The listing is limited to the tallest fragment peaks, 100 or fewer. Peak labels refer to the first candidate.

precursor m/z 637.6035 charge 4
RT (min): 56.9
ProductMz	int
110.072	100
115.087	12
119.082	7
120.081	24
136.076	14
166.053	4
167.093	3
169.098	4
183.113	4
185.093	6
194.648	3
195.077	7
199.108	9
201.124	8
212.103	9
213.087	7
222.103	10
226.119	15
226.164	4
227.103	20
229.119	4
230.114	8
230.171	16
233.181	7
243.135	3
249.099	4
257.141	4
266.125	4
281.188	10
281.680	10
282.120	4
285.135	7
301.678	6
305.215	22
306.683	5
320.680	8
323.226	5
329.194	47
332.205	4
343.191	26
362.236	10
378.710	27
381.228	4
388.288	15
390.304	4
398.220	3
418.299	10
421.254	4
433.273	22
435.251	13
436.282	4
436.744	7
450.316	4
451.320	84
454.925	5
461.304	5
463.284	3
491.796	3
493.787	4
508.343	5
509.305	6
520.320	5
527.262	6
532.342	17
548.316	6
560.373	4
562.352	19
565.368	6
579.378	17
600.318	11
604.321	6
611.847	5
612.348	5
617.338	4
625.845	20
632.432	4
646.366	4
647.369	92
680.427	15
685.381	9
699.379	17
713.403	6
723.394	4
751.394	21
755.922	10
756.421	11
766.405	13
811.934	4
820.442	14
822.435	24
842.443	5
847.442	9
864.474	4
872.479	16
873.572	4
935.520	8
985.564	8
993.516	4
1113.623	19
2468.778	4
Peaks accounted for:
451.320,y(1)
226.164,y(1)^2
579.378,y(2)
680.427,y(3)
362.236,b(1)
433.273,b(2)
532.342,b(3)
647.369,b(4)
872.479,b(6)
985.564,b(7)
1113.623,b(8)
625.845,b(9)^2
699.379,b(10)^2
755.922,b(11)^2
820.442,b(12)^2
562.352,y(2)-NH3
281.680,y(2)-NH3^2
332.205,y(3)-NH3^2
617.338,b(9)-NH3^2
811.934,b(12)-NH3^2
185.093,DP-CO internal
201.124,EV-CO internal
212.103,TQ-H2O internal
213.087,DP internal
226.119,PQ internal
229.119,EV internal
230.114,TQ internal
243.135,IE internal
257.141,HF-CO internal
266.125,QH internal
285.135,HF internal
398.220,HFI internal
527.262,HFIE internal
604.321,PQLQH internal
751.394,PQLQHF internal
110.072,Imm-H
120.081,Imm-F
305.215,cleaved tag
756.421,b(11)^2 isotope
Candidate: (tmtpro)-GAVDPQLQHFIEVETQK(tmtpro)
Chance of being right: 99%
PTMs: a TMTpro tag on the N-terminus and a TMTpro tag on K17; Elemental formula: C102[13C]14H185N25[15N]4O34; Monoisotopic mass: 2546.3990 Da; Precursor mass error: -5.5 ppm; Bonds covered: 14 of 16; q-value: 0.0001; Protein match: Mitochondrial import inner membrane translocase subunit Tim8 A (TIMM8A, O60220); Taxon: Homo sapiens; Cleavage: one end was not made by the enzyme; Order not shown by the fragments: P5-Q6, V13-E14

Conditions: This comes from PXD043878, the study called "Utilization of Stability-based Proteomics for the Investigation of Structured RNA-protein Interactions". The sample derives from Homo sapiens. Conditions of this sample: strain: LNCaP; material: nuclear lysate. Digestion: trypsin. Instrument and fragmentation method: Orbitrap Exploris 480, HCD.